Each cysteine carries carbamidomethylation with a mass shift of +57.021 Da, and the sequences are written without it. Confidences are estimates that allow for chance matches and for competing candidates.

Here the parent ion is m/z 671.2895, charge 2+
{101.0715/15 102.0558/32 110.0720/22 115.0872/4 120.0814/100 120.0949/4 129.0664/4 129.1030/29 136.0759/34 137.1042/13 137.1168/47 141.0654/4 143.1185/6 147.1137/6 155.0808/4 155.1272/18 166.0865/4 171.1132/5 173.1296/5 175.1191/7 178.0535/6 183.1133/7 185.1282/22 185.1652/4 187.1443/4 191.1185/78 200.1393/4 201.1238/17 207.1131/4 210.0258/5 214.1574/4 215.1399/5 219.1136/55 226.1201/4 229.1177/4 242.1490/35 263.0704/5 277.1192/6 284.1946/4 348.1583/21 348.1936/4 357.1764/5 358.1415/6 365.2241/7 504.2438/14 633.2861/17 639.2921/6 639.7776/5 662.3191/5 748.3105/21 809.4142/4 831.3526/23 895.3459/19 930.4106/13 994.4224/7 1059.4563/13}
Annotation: 185.1282 = y1 +R(+10.01); 242.1490 = y2 +G; 357.1764 = y3 +D; 504.2438 = y4 +F; 633.2861 = y5 +E; 748.3105 = y6 +D; 895.3459 = y7 +M(+15.99); 994.4224 = y8 +V; 219.1136 = b2 +AF; 348.1583 = b3 +E; 831.3526 = y7-64; 1059.4563 = y9-64; 191.1185 = a2; 639.2921 = precursor-64^2+; 201.1238 = internal-EV-28; 229.1177 = internal-EV; 263.0704 = internal-M(+15.99)D; 277.1192 = internal-FE; 102.0558 = imm(E); 120.0814 = imm(F)
Sequence: AFEVM(+15.99)DEFDGR(+10.01) (confident)
Monoisotopic mass: 1340.5582 Da; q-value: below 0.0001; Protein: Tight junction protein 2 (TJP2, Q9UDY2); Measured neutral mass: 1340.564 Da; Order not shown by the fragments: A1-F2

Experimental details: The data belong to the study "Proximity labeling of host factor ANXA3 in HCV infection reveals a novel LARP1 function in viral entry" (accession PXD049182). Recorded for this sample: organism: Homo sapiens; hepatitis C virus; strain: Huh7.5; material: cell lysate streptavidin pull-down; extract: biotinylated proteins, streptavidin enrichment, in-gel trypsin digest. The enzyme used for digestion was trypsin. Tandem mass spectra were obtained on Q Exactive by means of HCD fragmentation.